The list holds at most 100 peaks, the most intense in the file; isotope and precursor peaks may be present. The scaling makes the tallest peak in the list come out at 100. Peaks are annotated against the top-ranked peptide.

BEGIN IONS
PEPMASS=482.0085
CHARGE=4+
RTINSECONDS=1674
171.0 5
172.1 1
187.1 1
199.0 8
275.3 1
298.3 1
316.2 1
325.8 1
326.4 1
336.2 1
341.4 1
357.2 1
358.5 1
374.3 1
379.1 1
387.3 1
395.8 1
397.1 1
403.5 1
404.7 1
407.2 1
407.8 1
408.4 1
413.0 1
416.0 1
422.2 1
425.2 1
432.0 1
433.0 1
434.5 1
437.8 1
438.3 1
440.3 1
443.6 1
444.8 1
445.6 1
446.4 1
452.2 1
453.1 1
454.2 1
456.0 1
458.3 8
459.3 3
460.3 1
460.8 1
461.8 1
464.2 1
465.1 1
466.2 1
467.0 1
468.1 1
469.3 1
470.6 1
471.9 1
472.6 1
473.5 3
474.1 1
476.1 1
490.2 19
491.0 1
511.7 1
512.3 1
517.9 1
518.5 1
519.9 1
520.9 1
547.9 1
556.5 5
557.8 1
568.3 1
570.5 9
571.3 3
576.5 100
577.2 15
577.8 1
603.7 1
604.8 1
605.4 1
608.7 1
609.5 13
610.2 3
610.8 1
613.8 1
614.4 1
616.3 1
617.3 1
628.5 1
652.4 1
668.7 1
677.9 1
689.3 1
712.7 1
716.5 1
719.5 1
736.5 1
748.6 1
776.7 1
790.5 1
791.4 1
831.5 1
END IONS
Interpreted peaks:
y10 2+ 556.5
y13 3+ 490.2
y16 3+ 576.5
y17 3+ 609.5
b2 199.0
b5 458.3
y16-H2O 3+ 570.5
a2 171.0
b5 iso1 459.3
Top candidate: VVGSDLKDAHLTWEVAGK
Certainty: secure, 99%
Mods: none; Calculated mass: 1924.0054 Da; Mass error: -0.3 ppm; Share of listed intensity explained: 70%; Neutral mass: 1924.005 Da; Peptide ends: one end was not made by the enzyme; Order not shown by the fragments: G3-D5, L6-D8, A9-K18

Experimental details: Biological source: Homo sapiens. Sample details: material: blood serum; extract: monomeric IgA1 fraction. Digestion: trypsin. MS instrument: LTQ Orbitrap Velos. MS2 resolution: low (0.5 m/z tolerance).